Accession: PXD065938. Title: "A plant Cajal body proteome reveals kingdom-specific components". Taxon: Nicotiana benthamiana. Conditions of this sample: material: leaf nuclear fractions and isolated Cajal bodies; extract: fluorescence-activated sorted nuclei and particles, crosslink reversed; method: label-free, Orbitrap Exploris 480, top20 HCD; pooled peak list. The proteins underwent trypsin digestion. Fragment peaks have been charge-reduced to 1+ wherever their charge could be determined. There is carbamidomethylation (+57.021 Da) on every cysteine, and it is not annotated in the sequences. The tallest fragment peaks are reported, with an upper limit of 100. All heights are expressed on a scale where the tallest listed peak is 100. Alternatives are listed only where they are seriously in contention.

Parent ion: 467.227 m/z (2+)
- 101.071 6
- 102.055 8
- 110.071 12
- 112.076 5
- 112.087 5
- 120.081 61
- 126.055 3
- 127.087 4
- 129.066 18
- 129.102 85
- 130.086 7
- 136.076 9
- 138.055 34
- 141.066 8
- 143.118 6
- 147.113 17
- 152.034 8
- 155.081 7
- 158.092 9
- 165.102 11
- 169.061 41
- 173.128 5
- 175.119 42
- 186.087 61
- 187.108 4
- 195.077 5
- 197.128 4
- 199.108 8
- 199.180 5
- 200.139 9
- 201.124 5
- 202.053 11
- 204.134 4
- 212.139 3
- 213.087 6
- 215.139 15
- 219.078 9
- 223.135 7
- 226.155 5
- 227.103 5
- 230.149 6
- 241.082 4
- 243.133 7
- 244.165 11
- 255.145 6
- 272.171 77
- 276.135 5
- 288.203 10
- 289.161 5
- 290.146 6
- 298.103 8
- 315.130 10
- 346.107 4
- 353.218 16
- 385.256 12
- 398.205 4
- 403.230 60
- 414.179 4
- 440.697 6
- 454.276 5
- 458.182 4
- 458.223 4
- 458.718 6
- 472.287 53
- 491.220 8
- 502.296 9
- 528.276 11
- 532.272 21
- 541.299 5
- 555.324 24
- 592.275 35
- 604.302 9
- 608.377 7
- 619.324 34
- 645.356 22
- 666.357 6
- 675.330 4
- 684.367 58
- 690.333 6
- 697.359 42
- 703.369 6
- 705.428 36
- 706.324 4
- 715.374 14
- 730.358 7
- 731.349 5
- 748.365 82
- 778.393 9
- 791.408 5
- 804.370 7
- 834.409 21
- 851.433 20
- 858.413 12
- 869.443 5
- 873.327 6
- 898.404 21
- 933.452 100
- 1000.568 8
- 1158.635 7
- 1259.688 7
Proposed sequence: GQEM[Oxidation]SLPR (confidence 99%)
PTMs: oxidation on M4 | Elemental formula: C37H64N12O14S | Cleavages seen: 6 of 7 | Observed mass: 932.439 Da | Residues the ladder does not order: G1-Q2
Ion assignments:
- immonium Q, 101.071
- immonium E, 102.055
- immonium R-NH3, 112.087
- a2, 158.092
- b2-NH3, 169.061
- y1, 175.119
- b2, 186.087
- y2-NH3, 255.145
- y2, 272.171
- b3-NH3, 298.103
- b3, 315.130
- y3, 385.256
- y4-H2O, 454.276
- precursor-H2O²⁺, 458.223
- y4, 472.287
- y5-CH4SO, 555.324
- y5, 619.324
- y6-CH4SO, 684.367
- y6-H2O, 730.358
- y6, 748.365
- y7-H2O, 858.413